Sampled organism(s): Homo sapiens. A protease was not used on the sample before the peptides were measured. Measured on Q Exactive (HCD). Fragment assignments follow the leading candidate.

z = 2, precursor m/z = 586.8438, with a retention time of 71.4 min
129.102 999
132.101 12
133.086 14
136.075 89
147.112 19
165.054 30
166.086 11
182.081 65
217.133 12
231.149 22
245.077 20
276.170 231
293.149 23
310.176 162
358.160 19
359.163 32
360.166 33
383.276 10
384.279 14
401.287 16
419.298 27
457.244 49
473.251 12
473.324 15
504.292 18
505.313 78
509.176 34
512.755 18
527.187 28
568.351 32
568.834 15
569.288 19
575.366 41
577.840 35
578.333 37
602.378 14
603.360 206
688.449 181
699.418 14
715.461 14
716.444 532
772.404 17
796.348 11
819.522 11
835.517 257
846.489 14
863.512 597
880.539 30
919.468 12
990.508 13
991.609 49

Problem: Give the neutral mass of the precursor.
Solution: Applying (m/z − 1.00728) × 2 yields 1171.673 Da.

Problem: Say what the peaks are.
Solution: 136.075 = immonium Y; 182.081 = y1; 276.170 = internal FK; 293.149 = y2-17; 310.176 = y2; 457.244 = y3; 504.292 = b4; 575.366 = a5; 577.840 = prec-18(2+); 578.333 = prec-17(2+); 603.360 = b5; 688.449 = a6; 699.418 = b6-17; 716.444 = b6; 835.517 = a7; 846.489 = b7-17; 863.512 = b7; 991.609 = b8

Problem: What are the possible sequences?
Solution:
1. RLFSVIFKY - 99%

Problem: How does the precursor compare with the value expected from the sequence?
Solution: Compared with the calculated m/z (586.8450), the error amounts to -2.0 ppm.

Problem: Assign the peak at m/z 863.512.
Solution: m/z 863.512 = b7; the first 7 residues (RLFSVIF), charge 1+.